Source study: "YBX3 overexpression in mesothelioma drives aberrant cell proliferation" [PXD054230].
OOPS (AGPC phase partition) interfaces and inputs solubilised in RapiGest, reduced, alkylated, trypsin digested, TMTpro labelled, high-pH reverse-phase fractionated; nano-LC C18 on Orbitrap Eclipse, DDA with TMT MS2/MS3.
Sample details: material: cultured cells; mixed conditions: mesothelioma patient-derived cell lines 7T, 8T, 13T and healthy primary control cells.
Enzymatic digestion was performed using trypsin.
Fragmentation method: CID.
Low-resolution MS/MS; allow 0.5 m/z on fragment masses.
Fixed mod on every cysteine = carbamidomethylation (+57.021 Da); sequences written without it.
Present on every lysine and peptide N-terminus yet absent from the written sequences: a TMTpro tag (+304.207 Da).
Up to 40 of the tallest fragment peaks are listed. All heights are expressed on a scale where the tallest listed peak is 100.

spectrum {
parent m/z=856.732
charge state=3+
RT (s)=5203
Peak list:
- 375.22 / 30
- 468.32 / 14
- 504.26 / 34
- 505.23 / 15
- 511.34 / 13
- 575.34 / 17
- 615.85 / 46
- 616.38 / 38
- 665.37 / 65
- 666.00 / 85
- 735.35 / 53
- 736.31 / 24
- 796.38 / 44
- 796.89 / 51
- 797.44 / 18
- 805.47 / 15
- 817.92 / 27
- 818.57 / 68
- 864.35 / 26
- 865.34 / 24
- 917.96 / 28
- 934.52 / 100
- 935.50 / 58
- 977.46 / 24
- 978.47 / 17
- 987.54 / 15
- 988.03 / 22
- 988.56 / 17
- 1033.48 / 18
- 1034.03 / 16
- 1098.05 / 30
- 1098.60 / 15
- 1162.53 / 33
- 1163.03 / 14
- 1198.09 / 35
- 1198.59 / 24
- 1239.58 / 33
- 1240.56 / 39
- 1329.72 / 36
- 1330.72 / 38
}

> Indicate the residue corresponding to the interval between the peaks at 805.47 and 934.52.
Subtraction gives 129.05, which matches the residue mass of glutamate (E) (129.04).

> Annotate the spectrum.
934.52,b5
665.37,b9^2
935.50,b5 M+1
735.35,y6
615.85,b8^2
796.38,b11^2
1330.72,b9 M+1
1329.72,b9
504.26,y4
1239.58,y10
375.22,y3
817.92,y14^2
864.35,y7
977.46,y8
736.31,y6 M+1
575.34,y5
978.47,y8 M+1
988.56,b14-18^2
805.47,b4
505.23,y4 M+1
468.32,b1

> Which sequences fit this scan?
#1 YYSSEPQAVDFLECAEEAR | confident